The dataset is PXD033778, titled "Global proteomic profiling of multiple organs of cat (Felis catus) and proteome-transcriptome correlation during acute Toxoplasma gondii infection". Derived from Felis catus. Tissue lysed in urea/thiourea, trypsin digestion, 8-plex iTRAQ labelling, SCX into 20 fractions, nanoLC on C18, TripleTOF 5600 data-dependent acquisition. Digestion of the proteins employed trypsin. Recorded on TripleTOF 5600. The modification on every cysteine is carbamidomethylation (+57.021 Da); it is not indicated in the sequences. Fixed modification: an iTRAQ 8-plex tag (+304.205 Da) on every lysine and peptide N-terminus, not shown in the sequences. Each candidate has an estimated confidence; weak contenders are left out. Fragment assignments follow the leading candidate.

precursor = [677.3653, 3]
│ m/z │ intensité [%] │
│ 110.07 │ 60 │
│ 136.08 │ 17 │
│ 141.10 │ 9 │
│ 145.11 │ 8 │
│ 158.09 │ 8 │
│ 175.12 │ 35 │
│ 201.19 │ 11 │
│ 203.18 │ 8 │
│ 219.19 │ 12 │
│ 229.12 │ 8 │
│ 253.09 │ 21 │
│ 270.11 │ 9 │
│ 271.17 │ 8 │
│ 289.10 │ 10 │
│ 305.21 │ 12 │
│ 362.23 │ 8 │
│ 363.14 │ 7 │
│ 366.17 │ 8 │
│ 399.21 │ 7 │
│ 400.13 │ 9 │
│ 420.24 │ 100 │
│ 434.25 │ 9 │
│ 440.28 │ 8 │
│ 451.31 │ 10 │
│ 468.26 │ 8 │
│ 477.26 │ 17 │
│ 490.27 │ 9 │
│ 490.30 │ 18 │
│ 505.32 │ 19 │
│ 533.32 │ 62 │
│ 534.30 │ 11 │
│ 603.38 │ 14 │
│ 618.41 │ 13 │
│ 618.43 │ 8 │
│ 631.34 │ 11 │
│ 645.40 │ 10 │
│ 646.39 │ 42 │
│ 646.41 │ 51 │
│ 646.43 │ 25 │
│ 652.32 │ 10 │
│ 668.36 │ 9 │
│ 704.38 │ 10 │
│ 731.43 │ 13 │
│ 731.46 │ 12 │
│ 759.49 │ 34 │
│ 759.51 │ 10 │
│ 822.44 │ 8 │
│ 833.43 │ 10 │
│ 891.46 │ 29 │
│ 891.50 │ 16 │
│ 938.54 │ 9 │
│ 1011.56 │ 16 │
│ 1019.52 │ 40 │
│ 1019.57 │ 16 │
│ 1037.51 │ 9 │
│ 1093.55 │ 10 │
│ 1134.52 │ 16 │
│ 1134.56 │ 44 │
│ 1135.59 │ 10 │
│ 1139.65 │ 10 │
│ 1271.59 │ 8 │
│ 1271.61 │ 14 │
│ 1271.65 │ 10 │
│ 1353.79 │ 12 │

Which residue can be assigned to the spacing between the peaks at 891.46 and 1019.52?
It works out to 128.06, which fits glutamine (Q) (residue mass 128.06).

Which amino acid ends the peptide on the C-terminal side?
It is arginine (R).

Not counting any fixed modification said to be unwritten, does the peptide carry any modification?
No.

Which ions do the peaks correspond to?
175.12: y1, 490.30: y4, 603.38: y5, 731.43: y6, 891.46: y7, 1019.52: y8, 1134.56: y9, 1271.61: y10, 420.24: b1, 533.32: b2, 646.41: b3, 759.49: b4, 1011.56: b6, 1139.65: b7, 158.09: y1-NH3, 271.17: y2-NH3, 505.32: a2, 618.41: a3, 253.09: HD internal, 366.17: LHD internal, 110.07: imm H, 305.21: cleaved tag

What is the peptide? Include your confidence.
1) DLLLHDQCQITTLR - secure, 99%

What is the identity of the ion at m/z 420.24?
It is b1 at m/z 420.24: the first residue (D), charge 1+.